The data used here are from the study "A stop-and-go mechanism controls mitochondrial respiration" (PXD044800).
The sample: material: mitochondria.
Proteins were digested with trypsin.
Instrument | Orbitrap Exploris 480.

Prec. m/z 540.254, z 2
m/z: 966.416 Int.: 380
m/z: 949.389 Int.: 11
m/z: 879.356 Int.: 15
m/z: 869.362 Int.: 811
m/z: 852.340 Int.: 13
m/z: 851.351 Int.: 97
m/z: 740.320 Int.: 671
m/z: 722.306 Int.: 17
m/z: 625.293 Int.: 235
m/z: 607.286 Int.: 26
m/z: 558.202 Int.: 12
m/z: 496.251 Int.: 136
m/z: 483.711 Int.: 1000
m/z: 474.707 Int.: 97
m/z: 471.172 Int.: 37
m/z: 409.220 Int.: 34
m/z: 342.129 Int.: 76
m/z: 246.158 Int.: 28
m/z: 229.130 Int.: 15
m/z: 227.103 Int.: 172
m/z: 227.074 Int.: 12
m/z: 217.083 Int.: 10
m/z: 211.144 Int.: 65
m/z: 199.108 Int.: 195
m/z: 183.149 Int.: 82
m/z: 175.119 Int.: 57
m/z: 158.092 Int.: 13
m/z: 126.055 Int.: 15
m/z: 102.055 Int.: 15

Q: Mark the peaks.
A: y1 +R = 175.119, y2 +A = 246.158, y3 +Y = 409.220, y4 +S = 496.251, y5 +E = 625.293, y6 +D = 740.320, y7 +E = 869.362, y8 +P = 966.416, y8²⁺ = 483.711, b2 +LP = 211.144, y1-NH3 = 158.092, y2-NH3 = 229.130, y5-H2O = 607.286, y6-H2O = 722.306, y7-H2O = 851.351, y7-NH3 = 852.340, y8-NH3 = 949.389, y8-H2O²⁺ = 474.707, a2 = 183.149, internal PE-CO = 199.108, internal ES = 217.083, internal PE = 227.103, internal PED = 342.129, internal PEDE = 471.172, internal PEDES = 558.202, immonium E = 102.055

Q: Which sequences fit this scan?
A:
1) LPEDESYAR, 99%

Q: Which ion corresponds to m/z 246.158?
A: That peak, m/z 246.158, is y2: the last 2 residues (AR), charge 1+.

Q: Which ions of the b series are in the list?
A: b2.

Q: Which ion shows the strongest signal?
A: The peak at m/z 483.711 belongs to y8²⁺, i.e. the last 8 residues (PEDESYAR), charge 2+.